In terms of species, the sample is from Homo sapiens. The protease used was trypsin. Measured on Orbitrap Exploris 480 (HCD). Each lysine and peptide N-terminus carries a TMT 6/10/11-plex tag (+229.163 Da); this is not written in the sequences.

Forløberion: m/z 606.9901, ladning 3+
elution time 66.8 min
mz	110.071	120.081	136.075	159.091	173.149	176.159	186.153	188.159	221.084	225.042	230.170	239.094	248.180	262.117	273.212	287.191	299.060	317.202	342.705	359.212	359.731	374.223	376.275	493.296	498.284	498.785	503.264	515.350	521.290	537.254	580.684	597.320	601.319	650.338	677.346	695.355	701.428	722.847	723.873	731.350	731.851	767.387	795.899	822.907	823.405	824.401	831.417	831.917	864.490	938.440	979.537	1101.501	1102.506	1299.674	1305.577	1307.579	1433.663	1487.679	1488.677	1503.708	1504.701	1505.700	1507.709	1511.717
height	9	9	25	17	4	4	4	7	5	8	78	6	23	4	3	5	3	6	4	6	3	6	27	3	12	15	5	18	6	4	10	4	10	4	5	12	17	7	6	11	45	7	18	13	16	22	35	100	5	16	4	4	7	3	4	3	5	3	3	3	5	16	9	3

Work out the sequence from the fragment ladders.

The precursor, m/z 606.9901 with charge state 3+, has neutral mass 1817.948 Da.

Take a proton (1.007) as the start and read the b series from the N-terminus:
b1 287.191: +286.184 = G with the terminal +229.16
b2 374.223: +87.032 = S
b3 521.290: +147.067 = F
b5 695.355: +174.065 = possibly A + C, or S + S
b6 824.401: +129.046 = E
b7 938.440: +114.039 = N
b8 1101.501: +163.061 = Y
Interval from the last b ion to the full peptide (MH+ less H2O): 699.44 = a gap, left open

Putting the steps together: GSF<gap 174.065>ENY<gap 699.44>. This is not a full sequence.

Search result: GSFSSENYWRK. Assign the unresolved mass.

SS weighs 174.064, for the gap of 174.065.
WRK[TMT6plex] weighs 699.438, for the gap of 699.44.
Total: 1817.947 Da calculated, 1817.948 Da from the precursor.

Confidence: 99%
Fragment matches: immonium F 120.081, immonium Y 136.075, immonium W 159.091, tag ion 230.170, b1+ 287.191, y3++ 359.731, b2+ 374.223, y1+ 376.275, a3+ 493.296, y5++ 498.284, y5++ M+1 498.785, y2-NH3+ 515.350, b3+ 521.290, y7-H2O++ 597.320, b5-H2O+ 677.346, b5+ 695.355, y3-NH3+ 701.428, b6+ 824.401, y4-NH3+ 864.490, b7+ 938.440, b8+ 1101.501